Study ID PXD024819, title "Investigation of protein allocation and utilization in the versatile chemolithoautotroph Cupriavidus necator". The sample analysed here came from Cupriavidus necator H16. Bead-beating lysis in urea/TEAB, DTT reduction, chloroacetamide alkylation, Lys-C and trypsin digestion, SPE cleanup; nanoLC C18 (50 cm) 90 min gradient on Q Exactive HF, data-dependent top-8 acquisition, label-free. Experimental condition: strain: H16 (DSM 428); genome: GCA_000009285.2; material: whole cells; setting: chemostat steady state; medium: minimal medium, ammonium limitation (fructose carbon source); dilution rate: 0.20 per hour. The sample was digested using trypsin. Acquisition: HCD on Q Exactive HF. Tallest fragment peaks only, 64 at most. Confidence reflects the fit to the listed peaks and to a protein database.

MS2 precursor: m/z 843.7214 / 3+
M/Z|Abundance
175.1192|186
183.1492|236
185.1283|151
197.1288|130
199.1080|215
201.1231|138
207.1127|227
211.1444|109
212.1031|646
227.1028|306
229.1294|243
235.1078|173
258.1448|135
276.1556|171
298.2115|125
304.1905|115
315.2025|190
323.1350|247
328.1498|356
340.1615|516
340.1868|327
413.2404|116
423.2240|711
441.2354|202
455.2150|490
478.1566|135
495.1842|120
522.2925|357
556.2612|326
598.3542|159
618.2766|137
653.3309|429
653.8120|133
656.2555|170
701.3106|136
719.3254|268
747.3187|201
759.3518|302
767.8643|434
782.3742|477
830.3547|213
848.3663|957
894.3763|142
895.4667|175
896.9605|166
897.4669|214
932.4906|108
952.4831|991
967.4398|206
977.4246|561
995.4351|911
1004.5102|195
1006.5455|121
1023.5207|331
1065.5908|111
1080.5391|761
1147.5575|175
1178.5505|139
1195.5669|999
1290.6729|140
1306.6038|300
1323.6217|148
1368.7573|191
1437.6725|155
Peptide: TPEIDYEFPNQN[+0.9840]GAGLEMVFEK
Assignment confidence: confident, 99%
PTMs: deamidation on N12; Mass error: +0.3 ppm; Explained intensity: 76%; Cleavages seen: 19 of 21; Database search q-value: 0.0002; Neutral mass: 2528.142 Da; Stretches of unproven order: T1-P2, E21-K22
Fragment assignments:
  199.1080 b2
  212.1031 int PN
  227.1028 int PE
  258.1448 y2-H2O
  276.1556 y2
  328.1498 b3
  340.1615 int PNQ
  340.1868 int PEI
  413.2404 a4
  423.2240 y3
  441.2354 b4
  455.2150 int PEID
  522.2925 y4
  556.2612 b5
  618.2766 int PEIDY
  653.3309 y5
  701.3106 b6-H2O
  719.3254 b6
  747.3187 int PEIDYE
  759.3518 y14-NH3^2
  767.8643 y14^2
  782.3742 y6
  830.3547 b7-H2O
  848.3663 b7
  895.4667 y7
  952.4831 y8
  967.4398 a8
  977.4246 b8-H2O
  995.4351 b8
  1023.5207 y9
  1080.5391 y10
  1178.5505 y11-NH3
  1195.5669 y11
  1306.6038 y12-NH3
  1323.6217 y12
  1437.6725 y13